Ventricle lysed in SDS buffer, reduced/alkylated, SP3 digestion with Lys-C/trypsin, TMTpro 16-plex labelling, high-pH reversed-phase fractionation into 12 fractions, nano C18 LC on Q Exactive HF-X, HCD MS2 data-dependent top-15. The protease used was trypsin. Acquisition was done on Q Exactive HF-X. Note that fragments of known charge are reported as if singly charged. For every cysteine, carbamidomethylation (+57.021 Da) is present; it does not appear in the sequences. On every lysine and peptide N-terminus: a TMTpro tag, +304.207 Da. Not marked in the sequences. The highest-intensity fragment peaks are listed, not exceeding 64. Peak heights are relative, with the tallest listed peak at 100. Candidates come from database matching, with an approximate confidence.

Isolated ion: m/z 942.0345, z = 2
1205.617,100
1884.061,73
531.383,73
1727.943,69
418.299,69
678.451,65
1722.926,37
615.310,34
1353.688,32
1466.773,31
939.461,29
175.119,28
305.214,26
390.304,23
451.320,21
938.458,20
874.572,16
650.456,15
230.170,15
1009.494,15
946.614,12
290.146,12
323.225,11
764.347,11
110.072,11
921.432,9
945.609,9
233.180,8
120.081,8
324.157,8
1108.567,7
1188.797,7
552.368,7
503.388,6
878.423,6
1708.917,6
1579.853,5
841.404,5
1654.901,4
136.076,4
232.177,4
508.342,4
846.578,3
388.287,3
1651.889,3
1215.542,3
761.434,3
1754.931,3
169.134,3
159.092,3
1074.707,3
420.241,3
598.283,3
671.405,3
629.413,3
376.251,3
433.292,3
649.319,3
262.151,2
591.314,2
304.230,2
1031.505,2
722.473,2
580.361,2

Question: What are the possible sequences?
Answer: LLFPVAPPEPVEDR (high, 99%)

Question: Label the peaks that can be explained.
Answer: 120.08 Imm-F | 175.12 y1 | 290.15 y2 | 305.21 intact tag | 324.16 PPE internal | 390.30 a1 | 418.30 b1 | 503.39 a2 | 531.38 b2 | 591.31 PVAPPE internal | 598.28 y5-NH3 | 615.31 y5 | 649.32 PPEPVE internal | 650.46 a3 | 678.45 b3 | 841.40 y7 | 846.58 a5 | 874.57 b5 | 921.43 y8-NH3 | 938.46 y8 | 945.61 b6 | 1009.49 y9 | 1108.57 y10 | 1205.62 y11